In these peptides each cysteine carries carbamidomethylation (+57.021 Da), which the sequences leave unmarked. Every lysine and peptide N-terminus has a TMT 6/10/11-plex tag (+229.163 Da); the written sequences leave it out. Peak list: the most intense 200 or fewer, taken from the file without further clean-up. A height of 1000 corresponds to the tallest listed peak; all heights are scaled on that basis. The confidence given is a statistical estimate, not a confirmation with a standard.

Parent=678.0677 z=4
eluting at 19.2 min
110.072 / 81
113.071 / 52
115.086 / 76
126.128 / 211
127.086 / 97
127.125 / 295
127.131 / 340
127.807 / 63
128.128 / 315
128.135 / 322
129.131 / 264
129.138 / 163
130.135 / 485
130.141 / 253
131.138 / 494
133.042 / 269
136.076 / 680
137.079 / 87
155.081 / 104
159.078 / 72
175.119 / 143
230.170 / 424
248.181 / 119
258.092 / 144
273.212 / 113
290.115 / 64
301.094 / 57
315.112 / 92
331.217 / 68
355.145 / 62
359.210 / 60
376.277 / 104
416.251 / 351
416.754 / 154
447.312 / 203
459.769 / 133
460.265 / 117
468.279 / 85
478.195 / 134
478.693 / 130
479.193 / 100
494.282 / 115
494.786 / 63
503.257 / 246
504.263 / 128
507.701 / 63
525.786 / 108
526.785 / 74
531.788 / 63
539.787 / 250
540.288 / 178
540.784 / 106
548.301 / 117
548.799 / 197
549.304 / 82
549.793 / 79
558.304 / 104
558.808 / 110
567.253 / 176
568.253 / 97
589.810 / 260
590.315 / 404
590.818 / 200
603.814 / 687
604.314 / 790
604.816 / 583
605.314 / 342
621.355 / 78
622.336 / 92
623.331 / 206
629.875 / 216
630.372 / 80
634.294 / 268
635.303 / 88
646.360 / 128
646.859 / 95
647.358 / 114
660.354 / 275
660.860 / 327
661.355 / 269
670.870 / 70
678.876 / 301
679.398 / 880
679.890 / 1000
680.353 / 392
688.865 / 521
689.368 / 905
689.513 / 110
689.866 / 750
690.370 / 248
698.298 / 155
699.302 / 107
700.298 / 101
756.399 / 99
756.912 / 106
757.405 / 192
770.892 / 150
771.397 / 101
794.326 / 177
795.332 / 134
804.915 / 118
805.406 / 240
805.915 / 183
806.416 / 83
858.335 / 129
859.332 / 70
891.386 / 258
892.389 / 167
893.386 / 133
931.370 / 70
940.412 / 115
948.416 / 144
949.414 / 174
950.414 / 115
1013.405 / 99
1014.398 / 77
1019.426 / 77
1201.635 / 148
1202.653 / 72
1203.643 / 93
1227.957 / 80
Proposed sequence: KEDSCQLGYSAGPCMGM[Oxidation]TSR
ID confidence: high
Competing matches: none
Modifications: oxidation on M17
Intensity explained: 52%
Bonds covered: 11 of 19
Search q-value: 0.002
Protein: Protein AMBP (AMBP, P02760)
Taxon: Homo sapiens
Measured neutral mass: 2708.242 Da
Order not fixed by the main ion series: K1-D3, Y9-G12, G16-S19
Peak annotations:
- y1+ +R, 175.119
- y5+, 567.253
- y6+ +M, 698.298
- y7+ +C, 858.335
- y8++ +P, 478.195
- b3++ +KED, 416.251
- b4++ +S, 459.769
- b5++ +C, 539.787
- b6++ +Q, 603.814
- b7++ +L, 660.354
- b8++ +G, 688.865
- y5-CH4SO+, 503.257
- y6-CH4SO+, 634.294
- y7-CH4SO+, 794.326
- y8-CH4SO+, 891.386
- y17-NH3++, 931.370
- b8-NH3++, 680.353
- b10-H2O++, 804.915
- b10-NH3++, 805.406
- int GPC, 315.112
- immonium C(cam), 133.042
- immonium Y, 136.076
- tag ion, 230.170
- reporter, 126.128
- reporter, 127.125
- reporter, 127.131
- reporter, 128.128
- reporter, 128.135
- reporter, 129.131
- reporter, 129.138
- reporter, 130.135
- reporter, 130.141
- reporter, 131.138
- immonium Y isotope, 137.079
- b3++ isotope, 416.754
- y8++ isotope, 478.693
- y8++ 2nd isotope, 479.193
- y5-CH4SO+ isotope, 504.263
- b5++ isotope, 540.288
- y5+ isotope, 568.253
- b6++ isotope, 604.314
- b6++ 2nd isotope, 604.816
- b6++ 3rd isotope, 605.314
- b7++ isotope, 660.860
- y6+ isotope, 699.302
- y7-CH4SO+ isotope, 795.332
- y7+ isotope, 859.332
- y8-CH4SO+ isotope, 892.389
- y8-CH4SO+ 2nd isotope, 893.386

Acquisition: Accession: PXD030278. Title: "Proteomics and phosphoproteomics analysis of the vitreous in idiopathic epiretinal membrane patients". Sample species: Homo sapiens. Conditions of this sample: material: vitreous humor. Cleaved with trypsin. Tandem mass spectra were obtained on Orbitrap Exploris 480 by means of HCD fragmentation.